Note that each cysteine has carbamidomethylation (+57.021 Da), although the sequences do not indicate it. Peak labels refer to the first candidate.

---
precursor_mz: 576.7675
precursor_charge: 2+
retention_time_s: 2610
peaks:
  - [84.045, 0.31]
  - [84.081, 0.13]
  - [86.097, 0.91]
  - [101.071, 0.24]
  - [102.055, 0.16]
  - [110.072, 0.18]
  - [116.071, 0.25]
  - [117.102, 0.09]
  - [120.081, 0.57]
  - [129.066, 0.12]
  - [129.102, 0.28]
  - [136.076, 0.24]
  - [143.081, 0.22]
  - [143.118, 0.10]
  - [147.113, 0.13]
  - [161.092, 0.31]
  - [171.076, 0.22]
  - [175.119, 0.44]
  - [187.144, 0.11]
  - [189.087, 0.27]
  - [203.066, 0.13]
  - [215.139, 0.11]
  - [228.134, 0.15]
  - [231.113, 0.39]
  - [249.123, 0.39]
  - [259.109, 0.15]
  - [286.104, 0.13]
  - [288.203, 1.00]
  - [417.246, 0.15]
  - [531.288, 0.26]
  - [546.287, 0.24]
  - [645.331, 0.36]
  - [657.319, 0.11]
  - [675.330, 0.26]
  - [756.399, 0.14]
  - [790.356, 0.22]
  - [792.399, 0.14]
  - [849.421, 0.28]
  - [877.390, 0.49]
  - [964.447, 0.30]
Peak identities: 86.097 L/I immonium, 101.071 int. GA-CO, 120.081 F immonium, 129.066 int. GA, 161.092 a2, 171.076 b2-H2O, 175.119 y1, 189.087 b2, 286.104 b3-H2O, 288.203 y2, 531.288 y5, 645.331 y6, 792.399 y7, 849.421 y8, 964.447 y9
Candidates, best first:
#1 STDGFNGADLR (secure)
Modified residues: none
Calculated mass: 1151.5207 Da
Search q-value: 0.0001
Protein match: 26S protease regulatory subunit 7 (GL50803_0021331, A8BAB3)
Location: 340-350
Organism: Giardia intestinalis

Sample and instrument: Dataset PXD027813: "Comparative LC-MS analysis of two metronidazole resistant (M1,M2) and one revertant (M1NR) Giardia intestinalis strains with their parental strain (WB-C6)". Sample source (organism): Giardia lamblia ATCC 50803. Sample details: material: trophozoite cells; medium: TYI-S-33; strain: WB-C6; genotype: parental, metronidazole sensitive. The digestion used trypsin. Measured on Q Exactive Plus (HCD).